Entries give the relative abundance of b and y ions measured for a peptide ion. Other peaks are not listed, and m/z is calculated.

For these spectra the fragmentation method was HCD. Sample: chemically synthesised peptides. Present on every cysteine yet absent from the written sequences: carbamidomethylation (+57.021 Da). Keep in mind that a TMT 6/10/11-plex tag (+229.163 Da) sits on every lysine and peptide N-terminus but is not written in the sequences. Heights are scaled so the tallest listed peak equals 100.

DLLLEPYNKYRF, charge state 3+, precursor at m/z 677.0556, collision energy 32
571.365 29 b3
608.837 100 y7²⁺
684.449 29 b4
813.492 57 b5
842.985 14 y11²⁺

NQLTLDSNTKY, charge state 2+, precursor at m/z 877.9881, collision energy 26
344.213 50 b1
472.272 50 b2
585.356 50 b3
787.451 100 b10²⁺
841.462 100 y5
914.514 100 b6

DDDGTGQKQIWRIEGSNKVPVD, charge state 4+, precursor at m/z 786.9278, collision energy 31
233.113 7 y2
330.166 67 y3
345.197 17 b1
429.234 5 y4
460.224 36 b2
575.251 91 b3
620.332 28 b12³⁺
638.333 19 b8²⁺
701.041 61 b14³⁺
702.362 28 b9²⁺
721.912 8 y11²⁺
743.104 8 y15³⁺
758.904 40 b10²⁺
804.797 8 y17³⁺
814.952 11 y12²⁺
838.480 7 y18³⁺
851.944 8 b11²⁺
857.487 100 y19³⁺
871.494 8 y13²⁺
895.829 28 y20³⁺
906.159 19 b18³⁺
934.171 43 y21³⁺
935.523 9 y14²⁺
939.182 40 b19³⁺
1044.589 17 y8

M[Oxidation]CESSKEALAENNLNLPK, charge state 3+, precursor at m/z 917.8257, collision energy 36
376.276 12 y1
377.206 3 b1
473.328 100 y2
586.413 15 y3
663.825 5 b7²⁺
666.279 1 b3
699.344 7 b8²⁺
700.456 18 y4
755.886 7 b9²⁺
791.404 5 b10²⁺
813.540 7 y5
855.926 4 b11²⁺
927.582 5 y6
969.969 6 b13²⁺
1026.511 3 b14²⁺
1041.625 6 y7
1083.532 6 b15²⁺
1140.074 2 b16²⁺
1170.668 5 y8
1188.136 2 y17²⁺
1241.705 5 y9
1354.789 1 y10
1425.826 2 y11

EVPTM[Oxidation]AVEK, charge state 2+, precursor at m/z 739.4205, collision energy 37
359.213 100 b1
376.276 30 y1
458.281 77 b2
505.318 22 y2
510.783 3 y7²⁺
555.334 3 b3
560.318 2 y8²⁺
604.387 12 y3
656.382 5 b4
675.424 12 y4
803.417 2 b5
822.459 2 y5
874.454 2 b6
923.507 1 y6
973.523 1 b7
1020.560 11 y7
1102.565 1 b8
1119.628 2 y8